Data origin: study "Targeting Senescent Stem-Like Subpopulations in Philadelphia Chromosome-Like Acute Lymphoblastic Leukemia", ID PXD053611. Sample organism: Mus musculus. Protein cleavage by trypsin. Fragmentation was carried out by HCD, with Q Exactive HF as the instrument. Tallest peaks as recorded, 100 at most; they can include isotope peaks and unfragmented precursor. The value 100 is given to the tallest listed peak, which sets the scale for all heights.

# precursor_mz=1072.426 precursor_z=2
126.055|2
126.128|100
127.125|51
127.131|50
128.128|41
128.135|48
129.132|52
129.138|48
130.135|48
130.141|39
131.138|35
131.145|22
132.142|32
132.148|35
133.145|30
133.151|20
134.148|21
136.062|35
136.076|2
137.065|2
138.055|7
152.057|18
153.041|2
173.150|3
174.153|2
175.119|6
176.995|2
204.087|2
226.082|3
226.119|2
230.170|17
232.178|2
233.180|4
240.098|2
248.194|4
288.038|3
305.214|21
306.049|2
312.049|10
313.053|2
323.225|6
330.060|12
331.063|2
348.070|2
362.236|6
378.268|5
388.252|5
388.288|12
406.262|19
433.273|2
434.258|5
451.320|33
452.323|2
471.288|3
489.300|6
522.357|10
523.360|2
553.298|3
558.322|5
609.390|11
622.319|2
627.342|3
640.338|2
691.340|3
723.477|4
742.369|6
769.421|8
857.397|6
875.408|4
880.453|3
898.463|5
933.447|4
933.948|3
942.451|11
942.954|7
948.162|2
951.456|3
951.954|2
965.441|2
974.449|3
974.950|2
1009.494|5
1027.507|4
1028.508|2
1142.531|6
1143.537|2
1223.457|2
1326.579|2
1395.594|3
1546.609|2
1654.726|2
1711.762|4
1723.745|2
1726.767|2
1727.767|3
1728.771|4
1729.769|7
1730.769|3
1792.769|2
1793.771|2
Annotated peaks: 451.320 y1 +K[+304.2071], 522.357 y2 +A, 609.390 y3 +S, 769.421 y4 +C[+57.0215], 898.463 y5 +E, 1027.507 y6 +E, 1142.531 y7 +D, 406.262 b1 +[+304.2071]-T, 553.298 b2 +M[+15.9949], 880.453 y5-18, 1009.494 y6-18, 1326.579 y9-98, 489.300 b2-64, 622.319 b3-98, 378.268 a1, 305.214 whole tag, 126.128 tag reporter, 127.125 tag reporter, 127.131 tag reporter, 128.128 tag reporter, 128.135 tag reporter, 129.132 tag reporter, 129.138 tag reporter, 130.135 tag reporter, 130.141 tag reporter, 131.138 tag reporter, 131.145 tag reporter, 132.142 tag reporter, 132.148 tag reporter, 133.145 tag reporter, 133.151 tag reporter, 134.148 tag reporter, 452.323 y1 isotope, 523.360 y2 isotope, 1028.508 y6 isotope, 1143.537 y7 isotope
Shortlist:
* [+304.2071]-TM[+15.9949]S[+79.9663]S[+79.9663]DDEEC[+57.0215]SAK[+304.2071]: 0.99
Chemical formula: C66[13C]14H134N16[15N]4O39P2S2 | Theoretical neutral mass: 2142.8385 Da | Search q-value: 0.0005 | Protein: Integrator complex subunit 10 (Ints10, Q8K2A7) | Organism: Mus musculus | Observed mass: 2142.837 Da